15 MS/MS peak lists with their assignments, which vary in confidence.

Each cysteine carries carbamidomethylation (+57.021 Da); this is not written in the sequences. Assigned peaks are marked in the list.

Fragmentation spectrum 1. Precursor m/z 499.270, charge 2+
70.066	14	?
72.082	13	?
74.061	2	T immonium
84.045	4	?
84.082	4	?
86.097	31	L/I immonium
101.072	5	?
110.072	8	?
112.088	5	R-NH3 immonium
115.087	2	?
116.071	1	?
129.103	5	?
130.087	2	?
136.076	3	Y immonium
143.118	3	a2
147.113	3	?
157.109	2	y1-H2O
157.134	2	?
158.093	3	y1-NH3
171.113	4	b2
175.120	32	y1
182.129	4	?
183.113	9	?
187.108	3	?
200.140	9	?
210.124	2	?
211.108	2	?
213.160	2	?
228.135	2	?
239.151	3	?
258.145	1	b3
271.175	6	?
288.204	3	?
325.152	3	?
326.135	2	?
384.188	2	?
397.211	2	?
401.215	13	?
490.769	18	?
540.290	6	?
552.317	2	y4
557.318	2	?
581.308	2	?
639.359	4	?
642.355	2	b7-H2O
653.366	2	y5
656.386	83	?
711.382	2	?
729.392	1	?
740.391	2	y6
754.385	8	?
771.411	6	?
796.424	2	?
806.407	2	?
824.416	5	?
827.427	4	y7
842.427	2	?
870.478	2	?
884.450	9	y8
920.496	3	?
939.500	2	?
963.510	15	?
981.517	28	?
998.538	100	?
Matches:
- IGSSTITYR, probability 99%

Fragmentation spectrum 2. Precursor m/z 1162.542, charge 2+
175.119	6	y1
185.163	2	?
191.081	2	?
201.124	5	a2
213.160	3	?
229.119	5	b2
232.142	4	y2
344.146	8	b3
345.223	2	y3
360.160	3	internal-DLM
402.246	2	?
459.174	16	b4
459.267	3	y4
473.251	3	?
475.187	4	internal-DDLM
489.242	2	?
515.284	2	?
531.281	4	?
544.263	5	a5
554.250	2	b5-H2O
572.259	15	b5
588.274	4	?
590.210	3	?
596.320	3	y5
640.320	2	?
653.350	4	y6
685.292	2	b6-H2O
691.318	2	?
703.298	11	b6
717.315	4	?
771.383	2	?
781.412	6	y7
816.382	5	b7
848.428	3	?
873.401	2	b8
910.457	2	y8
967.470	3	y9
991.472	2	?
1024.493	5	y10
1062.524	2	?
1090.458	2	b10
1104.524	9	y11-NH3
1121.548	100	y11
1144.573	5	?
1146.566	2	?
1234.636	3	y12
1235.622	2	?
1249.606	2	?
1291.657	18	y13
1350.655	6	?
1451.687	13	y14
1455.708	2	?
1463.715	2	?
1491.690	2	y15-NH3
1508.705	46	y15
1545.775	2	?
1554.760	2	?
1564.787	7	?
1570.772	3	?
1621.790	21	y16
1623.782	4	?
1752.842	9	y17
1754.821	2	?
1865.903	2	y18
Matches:
- DIDDLMLGCGLPGGEQGHNLGR, probability 99%

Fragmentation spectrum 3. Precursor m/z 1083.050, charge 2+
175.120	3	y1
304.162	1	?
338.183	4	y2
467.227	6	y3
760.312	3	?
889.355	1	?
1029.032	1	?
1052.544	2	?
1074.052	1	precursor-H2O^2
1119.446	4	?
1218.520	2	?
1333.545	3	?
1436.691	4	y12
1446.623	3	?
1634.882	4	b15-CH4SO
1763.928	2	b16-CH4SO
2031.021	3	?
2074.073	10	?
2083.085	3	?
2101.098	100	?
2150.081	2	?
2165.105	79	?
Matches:
- M(ox)LIAQRPSLTEEVVDEYR, probability 60%

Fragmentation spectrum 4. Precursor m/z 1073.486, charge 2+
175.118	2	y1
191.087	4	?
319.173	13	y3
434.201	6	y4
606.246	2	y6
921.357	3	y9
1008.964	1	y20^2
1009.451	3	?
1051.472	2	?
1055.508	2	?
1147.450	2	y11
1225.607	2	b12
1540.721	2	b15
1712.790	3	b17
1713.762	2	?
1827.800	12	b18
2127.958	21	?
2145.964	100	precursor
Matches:
- EAVQSLTGGRPEGEEGDDGSR, probability 90%

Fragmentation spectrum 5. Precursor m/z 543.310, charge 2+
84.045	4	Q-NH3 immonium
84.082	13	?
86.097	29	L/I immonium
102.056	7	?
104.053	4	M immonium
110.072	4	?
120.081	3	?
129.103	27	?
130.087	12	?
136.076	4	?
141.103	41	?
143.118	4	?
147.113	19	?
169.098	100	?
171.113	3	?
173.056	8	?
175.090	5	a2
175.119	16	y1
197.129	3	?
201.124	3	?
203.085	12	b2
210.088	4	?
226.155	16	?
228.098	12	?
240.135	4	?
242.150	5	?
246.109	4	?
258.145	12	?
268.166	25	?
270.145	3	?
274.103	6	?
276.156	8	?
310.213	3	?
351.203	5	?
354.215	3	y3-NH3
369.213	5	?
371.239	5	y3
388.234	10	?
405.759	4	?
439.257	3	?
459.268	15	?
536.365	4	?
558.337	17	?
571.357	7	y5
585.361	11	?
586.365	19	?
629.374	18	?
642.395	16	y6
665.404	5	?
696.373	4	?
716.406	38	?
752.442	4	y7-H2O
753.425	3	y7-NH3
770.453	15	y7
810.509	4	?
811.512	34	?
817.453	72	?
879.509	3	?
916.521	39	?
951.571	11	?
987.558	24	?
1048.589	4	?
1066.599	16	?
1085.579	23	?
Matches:
- MAIQATVPVR, probability 90%

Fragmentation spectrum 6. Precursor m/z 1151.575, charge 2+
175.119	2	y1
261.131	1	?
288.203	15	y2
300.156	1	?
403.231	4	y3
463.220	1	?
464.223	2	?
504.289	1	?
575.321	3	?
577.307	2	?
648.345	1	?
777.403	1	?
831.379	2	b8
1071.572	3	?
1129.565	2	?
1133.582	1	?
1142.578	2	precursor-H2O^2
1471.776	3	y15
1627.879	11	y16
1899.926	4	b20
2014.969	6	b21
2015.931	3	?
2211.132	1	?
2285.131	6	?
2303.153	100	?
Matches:
- GVCAATDRPVVASGGVSSLDDLR, probability 60%

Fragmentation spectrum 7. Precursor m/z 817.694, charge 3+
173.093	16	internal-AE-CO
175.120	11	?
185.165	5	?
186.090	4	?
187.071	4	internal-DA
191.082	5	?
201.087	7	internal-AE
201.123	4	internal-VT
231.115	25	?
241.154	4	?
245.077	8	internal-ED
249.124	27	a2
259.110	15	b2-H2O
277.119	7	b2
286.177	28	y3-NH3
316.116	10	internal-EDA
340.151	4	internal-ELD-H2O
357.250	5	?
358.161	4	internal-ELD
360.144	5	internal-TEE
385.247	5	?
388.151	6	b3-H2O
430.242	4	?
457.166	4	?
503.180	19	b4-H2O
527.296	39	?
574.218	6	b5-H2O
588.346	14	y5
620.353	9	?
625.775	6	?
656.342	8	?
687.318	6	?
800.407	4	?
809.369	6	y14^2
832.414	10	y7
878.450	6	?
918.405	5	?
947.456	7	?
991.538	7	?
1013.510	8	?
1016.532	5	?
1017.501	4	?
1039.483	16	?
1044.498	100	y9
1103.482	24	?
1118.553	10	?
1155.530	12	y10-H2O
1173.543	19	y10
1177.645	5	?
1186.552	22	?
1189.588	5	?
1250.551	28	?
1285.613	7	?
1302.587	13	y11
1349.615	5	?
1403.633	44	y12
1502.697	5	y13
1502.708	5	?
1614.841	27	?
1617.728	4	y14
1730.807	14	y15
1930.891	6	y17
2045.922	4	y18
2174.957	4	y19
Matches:
- EFEDAELDVTEEPDEDERVGK, probability 99%

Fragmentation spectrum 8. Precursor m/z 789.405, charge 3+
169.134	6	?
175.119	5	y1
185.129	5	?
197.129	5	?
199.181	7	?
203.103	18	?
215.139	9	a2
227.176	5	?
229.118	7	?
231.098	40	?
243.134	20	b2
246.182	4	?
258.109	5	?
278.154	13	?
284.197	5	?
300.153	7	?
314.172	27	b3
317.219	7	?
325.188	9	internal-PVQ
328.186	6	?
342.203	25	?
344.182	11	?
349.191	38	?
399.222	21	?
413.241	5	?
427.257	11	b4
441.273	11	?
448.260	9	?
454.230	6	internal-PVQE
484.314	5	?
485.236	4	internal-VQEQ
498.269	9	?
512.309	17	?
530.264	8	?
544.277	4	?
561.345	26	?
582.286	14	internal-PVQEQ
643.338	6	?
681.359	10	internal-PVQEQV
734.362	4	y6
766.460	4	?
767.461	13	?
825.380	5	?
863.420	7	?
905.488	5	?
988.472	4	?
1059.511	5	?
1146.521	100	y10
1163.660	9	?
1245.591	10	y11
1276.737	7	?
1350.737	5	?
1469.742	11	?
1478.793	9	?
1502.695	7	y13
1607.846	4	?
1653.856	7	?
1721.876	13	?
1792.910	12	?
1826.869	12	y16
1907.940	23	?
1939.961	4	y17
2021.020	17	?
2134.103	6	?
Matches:
- LEAILPVQEQVPGEEYTHGTR, probability 90%

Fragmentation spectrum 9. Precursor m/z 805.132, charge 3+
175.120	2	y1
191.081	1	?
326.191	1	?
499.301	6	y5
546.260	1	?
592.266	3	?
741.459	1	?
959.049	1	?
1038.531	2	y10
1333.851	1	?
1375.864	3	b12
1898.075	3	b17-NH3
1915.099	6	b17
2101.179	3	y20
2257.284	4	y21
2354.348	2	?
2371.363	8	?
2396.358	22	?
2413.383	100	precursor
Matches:
- RRPLLQSIVVGRPPTEDGPLGR, probability 60%

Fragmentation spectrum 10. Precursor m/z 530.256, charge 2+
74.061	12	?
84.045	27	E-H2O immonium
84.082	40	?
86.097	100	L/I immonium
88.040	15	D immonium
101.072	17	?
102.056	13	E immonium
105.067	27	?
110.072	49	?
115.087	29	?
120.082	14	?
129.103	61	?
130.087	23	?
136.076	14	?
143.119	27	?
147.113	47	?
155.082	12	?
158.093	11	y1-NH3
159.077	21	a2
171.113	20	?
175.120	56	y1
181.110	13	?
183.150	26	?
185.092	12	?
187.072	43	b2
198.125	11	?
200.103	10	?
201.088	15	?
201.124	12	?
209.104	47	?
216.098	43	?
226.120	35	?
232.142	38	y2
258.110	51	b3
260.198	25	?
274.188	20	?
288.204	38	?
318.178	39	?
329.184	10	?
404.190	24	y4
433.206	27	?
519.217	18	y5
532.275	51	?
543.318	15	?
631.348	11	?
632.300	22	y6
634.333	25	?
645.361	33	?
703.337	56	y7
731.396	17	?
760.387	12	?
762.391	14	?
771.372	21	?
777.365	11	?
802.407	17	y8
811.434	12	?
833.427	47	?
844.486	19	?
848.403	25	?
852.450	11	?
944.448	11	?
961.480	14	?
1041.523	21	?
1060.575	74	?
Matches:
- GEAVAIDGDGR, probability 99%

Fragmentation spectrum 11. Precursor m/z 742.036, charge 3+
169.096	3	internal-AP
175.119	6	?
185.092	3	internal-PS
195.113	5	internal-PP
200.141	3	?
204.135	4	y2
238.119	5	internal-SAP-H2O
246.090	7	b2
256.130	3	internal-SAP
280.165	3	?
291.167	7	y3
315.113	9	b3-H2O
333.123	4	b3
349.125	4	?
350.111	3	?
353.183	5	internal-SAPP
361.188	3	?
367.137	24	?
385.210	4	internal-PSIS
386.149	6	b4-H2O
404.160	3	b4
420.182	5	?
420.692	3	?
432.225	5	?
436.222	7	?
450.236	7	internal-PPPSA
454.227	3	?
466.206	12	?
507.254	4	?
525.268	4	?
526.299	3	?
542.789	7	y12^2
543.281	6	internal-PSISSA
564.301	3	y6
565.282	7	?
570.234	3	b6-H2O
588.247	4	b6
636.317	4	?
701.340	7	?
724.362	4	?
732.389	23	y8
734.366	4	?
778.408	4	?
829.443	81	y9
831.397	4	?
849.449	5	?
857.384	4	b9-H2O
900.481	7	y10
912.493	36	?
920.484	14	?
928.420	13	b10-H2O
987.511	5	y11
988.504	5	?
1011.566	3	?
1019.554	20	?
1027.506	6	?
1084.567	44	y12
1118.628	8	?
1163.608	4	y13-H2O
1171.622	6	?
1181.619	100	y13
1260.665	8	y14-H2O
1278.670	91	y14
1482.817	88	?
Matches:
- MNSAPSISSAPPPSAPPASSVSGK, probability 99%

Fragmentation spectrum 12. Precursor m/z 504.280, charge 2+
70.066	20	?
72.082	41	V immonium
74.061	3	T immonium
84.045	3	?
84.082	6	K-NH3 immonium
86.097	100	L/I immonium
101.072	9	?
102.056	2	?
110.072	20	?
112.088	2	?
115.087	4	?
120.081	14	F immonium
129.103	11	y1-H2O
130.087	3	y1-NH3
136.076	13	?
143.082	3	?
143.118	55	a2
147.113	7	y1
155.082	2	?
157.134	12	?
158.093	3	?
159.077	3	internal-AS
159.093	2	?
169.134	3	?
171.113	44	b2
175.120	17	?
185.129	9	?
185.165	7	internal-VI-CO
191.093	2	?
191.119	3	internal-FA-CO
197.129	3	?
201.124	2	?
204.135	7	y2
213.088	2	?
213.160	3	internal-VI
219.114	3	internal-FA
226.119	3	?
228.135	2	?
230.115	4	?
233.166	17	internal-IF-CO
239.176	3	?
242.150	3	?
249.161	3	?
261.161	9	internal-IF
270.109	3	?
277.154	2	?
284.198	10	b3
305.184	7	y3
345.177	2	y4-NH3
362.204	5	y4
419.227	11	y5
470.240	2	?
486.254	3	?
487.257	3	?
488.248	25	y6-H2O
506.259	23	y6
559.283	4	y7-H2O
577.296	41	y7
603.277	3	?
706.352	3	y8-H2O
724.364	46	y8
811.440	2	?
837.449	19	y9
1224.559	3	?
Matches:
- AVIFASGGTGK, probability 99%

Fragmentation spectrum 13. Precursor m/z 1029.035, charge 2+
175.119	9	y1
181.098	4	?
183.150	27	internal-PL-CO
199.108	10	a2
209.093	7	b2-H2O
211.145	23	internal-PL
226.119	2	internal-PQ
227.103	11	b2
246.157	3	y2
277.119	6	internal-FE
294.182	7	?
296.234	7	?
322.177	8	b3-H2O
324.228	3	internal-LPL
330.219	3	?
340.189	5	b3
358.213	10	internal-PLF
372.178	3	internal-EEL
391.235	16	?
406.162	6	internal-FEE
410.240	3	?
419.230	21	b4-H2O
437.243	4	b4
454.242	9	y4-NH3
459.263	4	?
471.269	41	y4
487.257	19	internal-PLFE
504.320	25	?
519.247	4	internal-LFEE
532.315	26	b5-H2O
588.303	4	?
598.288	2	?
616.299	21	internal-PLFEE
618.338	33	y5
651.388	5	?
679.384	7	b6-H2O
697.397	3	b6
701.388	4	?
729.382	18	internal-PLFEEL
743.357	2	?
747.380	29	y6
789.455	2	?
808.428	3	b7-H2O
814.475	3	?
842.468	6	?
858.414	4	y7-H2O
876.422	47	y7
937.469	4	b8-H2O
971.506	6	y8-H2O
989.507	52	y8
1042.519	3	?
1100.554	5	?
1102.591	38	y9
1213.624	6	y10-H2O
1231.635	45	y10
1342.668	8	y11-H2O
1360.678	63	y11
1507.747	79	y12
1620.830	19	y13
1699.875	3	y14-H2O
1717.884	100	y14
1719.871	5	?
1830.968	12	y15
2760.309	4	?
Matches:
- EPLPLFEELLEEFPQAR, probability 99%

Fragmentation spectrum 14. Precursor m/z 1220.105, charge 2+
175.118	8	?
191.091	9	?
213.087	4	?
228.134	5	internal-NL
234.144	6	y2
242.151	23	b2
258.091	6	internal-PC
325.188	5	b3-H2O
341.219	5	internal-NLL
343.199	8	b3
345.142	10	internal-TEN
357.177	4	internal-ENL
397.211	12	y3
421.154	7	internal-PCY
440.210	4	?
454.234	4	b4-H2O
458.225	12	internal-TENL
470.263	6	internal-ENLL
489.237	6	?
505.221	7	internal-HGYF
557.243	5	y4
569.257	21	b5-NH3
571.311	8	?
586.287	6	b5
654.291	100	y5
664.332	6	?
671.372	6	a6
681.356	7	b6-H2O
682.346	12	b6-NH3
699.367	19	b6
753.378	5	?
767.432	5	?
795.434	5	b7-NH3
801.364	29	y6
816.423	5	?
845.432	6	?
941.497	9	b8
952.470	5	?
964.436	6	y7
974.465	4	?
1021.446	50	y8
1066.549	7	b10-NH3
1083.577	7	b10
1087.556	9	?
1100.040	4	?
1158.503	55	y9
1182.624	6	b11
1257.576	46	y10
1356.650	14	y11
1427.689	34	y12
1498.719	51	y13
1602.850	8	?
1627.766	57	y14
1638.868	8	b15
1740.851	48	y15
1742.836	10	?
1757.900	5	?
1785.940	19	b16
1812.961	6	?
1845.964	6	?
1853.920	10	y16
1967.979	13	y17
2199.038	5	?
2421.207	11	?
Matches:
- LQTENLLEAAVVHGYFPCYSK, probability 99%

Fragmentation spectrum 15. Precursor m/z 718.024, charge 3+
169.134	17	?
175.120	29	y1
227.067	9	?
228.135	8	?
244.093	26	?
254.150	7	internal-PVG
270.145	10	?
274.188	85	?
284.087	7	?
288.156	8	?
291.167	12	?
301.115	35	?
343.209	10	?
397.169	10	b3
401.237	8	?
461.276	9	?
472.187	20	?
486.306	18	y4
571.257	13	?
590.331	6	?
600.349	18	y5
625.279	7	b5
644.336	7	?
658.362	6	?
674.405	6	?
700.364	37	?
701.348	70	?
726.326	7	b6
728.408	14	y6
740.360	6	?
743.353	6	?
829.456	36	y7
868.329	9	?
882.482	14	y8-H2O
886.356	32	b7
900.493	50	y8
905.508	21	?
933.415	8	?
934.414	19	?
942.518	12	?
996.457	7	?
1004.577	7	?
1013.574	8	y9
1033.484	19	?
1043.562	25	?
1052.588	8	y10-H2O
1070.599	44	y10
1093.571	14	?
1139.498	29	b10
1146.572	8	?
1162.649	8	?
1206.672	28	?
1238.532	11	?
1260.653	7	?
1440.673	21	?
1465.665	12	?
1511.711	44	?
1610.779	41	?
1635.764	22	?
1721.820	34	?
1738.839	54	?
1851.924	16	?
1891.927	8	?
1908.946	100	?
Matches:
- VCHLDTCPVGIATQNPTLR, probability 99%

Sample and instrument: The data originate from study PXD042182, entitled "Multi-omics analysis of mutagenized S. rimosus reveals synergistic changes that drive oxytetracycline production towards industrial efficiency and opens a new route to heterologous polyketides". The specimen is from Streptomyces rimosus subsp. rimosus. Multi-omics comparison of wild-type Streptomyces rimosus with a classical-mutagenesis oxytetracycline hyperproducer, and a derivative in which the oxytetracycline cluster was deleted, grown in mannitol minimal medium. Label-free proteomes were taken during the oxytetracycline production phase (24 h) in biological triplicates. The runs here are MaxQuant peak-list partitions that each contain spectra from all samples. The peptides result from digestion with trypsin. Measured on Q Exactive HF. Note that fragments of known charge are reported as if singly charged.